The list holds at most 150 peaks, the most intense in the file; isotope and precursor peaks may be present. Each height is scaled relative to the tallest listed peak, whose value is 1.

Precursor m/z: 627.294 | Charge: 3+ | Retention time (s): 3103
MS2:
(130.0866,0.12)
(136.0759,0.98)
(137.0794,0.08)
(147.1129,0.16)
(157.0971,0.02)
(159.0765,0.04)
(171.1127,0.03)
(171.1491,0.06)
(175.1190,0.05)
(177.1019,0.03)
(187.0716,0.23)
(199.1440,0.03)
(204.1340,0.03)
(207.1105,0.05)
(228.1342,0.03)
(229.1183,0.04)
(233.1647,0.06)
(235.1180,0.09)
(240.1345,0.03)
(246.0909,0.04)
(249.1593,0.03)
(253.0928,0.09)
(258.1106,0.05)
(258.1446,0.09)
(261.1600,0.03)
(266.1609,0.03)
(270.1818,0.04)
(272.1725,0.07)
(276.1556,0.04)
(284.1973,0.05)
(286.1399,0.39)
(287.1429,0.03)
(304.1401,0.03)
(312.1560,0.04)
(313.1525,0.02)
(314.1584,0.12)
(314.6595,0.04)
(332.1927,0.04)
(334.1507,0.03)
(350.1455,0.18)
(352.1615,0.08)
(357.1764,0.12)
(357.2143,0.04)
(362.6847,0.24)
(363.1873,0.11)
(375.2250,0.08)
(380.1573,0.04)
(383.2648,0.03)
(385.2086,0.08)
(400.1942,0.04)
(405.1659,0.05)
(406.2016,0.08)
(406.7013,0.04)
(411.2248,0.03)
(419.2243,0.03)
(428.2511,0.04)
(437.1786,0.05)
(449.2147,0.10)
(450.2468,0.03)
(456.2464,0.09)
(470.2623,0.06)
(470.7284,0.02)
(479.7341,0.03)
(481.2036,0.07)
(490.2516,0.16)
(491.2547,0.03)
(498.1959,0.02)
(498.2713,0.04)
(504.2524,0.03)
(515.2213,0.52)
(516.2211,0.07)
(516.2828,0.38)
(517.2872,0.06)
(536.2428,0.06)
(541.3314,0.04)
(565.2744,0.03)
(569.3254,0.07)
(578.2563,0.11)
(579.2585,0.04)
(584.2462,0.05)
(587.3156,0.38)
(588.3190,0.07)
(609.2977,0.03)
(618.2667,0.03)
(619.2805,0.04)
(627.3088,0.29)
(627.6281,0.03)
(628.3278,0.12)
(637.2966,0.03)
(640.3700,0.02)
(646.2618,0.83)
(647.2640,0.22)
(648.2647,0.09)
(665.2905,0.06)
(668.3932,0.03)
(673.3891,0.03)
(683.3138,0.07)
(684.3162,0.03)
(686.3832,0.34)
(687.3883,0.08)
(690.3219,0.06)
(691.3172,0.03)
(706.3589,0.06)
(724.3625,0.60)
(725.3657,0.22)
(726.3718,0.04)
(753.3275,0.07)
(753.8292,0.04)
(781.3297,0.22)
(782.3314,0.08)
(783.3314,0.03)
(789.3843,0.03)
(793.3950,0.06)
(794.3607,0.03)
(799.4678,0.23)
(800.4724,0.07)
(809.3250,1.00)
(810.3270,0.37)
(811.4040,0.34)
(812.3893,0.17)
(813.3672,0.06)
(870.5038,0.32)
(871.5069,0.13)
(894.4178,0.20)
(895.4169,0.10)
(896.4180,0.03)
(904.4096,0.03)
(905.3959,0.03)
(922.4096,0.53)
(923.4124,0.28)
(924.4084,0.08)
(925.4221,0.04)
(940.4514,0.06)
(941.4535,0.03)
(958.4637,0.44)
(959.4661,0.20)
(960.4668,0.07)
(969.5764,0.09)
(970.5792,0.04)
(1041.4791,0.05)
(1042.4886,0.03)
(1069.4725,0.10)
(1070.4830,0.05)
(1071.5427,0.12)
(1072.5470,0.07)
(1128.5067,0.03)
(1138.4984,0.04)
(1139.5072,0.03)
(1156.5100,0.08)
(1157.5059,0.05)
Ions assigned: y1-NH3 130.09 | imm(Y) 136.08 | imm(Y)+i 137.08 | y1 147.11 | int VE 229.12 | int LF-CO 233.16 | int PH 235.12 | int HD 253.09 | y2-H2O 258.14 | int LF 261.16 | y2 276.16 | y5^2 314.16 | y5^2+i 314.66 | int PHD 350.15 | int HDV 352.16 | y3-H2O 357.21 | y6^2 362.68 | y6^2+i 363.19 | y3 375.23 | b3 400.19 | b6^2 405.17 | y7^2 406.20 | y7^2+i 406.70 | int SPHD 437.18 | int PHDV 449.21 | y8-H2O^2 470.73 | y8^2 479.73 | int HDVE 481.20 | y4 490.25 | y4+i 491.25 | b4-NH3 498.20 | b4 515.22 | b4+i 516.22 | int PHDVE 578.26 | int PHDVE+i 579.26 | y5-H2O 609.30 | a5 618.27 | b5 646.26 | b5+i 647.26 | b5+2i 648.26 | y6-H2O 706.36 | y6 724.36 | y6+i 725.37 | y6+2i 726.37 | b12^2 753.33 | b12^2+i 753.83 | a6 781.33 | a6+i 782.33 | a6+2i 783.33 | y7-NH3 794.36 | b6 809.33 | b6+i 810.33 | a7 894.42 | a7+i 895.42 | a7+2i 896.42 | b7 922.41 | b7+i 923.41 | b7+2i 924.41 | y8-H2O 940.45 | y8-H2O+i 941.45 | y8 958.46 | y8+i 959.47 | y8+2i 960.47 | a8 1041.48 | a8+i 1042.49 | b8 1069.47 | b8+i 1070.48 | y9 1071.54 | y9+i 1072.55 | b9-H2O 1138.50 | b9-H2O+i 1139.51 | b9 1156.51 | b9+i 1157.51
Best candidate: RNEDMYLFSPHDVEK (99%)
Modified residues: none
Formula: C82H122N22O27S
Monoisotopic mass: 1878.8570 Da
Intensity explained: 64%
Protein match: Ribonucleoside-diphosphate reductase (Pden_4377, A1BA97)
Protein's organism: Paracoccus denitrificans
Residues the ladder does not order: R1-E3

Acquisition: In terms of species, the sample is from Paracoccus denitrificans PD1222. The sample: strain: PD1222; material: cells; time: mid-exponential phase; extract: SDS lysate, tryptic peptides (SP3). Digest: trypsin. Instrument = Q Exactive.